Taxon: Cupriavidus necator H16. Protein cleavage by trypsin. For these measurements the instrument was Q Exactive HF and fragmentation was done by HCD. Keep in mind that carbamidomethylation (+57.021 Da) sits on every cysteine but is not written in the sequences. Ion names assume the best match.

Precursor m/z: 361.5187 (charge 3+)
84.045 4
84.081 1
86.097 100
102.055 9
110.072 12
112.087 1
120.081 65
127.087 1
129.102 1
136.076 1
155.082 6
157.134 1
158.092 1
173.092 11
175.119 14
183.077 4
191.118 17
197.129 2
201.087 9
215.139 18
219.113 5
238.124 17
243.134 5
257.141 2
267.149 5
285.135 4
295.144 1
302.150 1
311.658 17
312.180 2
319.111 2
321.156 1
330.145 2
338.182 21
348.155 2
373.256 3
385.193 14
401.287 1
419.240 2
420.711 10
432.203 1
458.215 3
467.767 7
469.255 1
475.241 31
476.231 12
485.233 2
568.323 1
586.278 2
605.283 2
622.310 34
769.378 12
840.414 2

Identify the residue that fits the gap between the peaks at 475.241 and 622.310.
That is a gap of 147.069, so it matches phenylalanine (F) (residue mass 147.068).

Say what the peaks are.
175.119 y1 +R; 338.182 y2 +Y; 475.241 y3 +H; 238.124 y3++; 622.310 y4 +F; 311.658 y4++; 769.378 y5 +F; 385.193 y5++; 840.414 y6 +A; 420.711 y6++; 485.233 y7++ +E; 243.134 b2 +LE; 158.092 y1-NH3; 321.156 y2-NH3; 458.215 y3-NH3; 605.283 y4-NH3; 476.231 y7-H2O++; 215.139 a2; 173.092 internal EA-CO; 183.077 internal EA-H2O; 191.118 internal AF-CO; 201.087 internal EA; 219.113 internal AF; 257.141 internal FH-CO; 267.149 internal FF-CO; 285.135 internal FH; 295.144 internal FF; 330.145 internal EAF-H2O; 348.155 internal EAF; 432.203 internal FFH; 84.045 Imm-E-H2O; 86.097 Imm-L/I; 102.055 Imm-E; 110.072 Imm-H; 112.087 Imm-R-NH3; 120.081 Imm-F; 136.076 Imm-Y

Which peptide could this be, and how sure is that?
* LEAFFHYR, 99%

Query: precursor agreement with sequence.
A theoretical m/z of 361.5188 puts the error at -0.2 ppm.

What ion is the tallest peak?
m/z 86.097 is labelled Imm-L/I, which refers to the immonium ion of leucine or isoleucine.

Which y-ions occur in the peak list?
y1, y2, y3, y4, y5, y6 and y7.